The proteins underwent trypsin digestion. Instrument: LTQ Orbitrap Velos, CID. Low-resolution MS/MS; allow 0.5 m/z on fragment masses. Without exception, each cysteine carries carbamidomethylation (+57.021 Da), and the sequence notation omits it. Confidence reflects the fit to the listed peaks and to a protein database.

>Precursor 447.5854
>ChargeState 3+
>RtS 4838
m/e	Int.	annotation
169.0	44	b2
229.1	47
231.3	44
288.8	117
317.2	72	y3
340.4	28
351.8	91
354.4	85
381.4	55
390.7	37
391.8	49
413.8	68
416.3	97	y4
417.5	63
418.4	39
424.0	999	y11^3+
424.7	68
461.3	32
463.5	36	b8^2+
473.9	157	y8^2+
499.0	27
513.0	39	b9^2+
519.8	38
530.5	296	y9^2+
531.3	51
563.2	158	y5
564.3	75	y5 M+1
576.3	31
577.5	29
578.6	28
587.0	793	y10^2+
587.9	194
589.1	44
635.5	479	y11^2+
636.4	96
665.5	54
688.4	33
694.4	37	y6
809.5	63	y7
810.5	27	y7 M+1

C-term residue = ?
It is lysine (K).

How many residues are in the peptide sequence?
12 residues.

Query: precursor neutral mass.
Take the m/z, subtract 1.00728, multiply what remains by 3, and you get 1339.734 Da.

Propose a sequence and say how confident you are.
{"APILHDMFVLGK": "near certain"}

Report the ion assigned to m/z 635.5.
m/z 635.5 is assigned as y11^2+, that is, the last 11 residues (PILHDMFVLGK), charge 2+.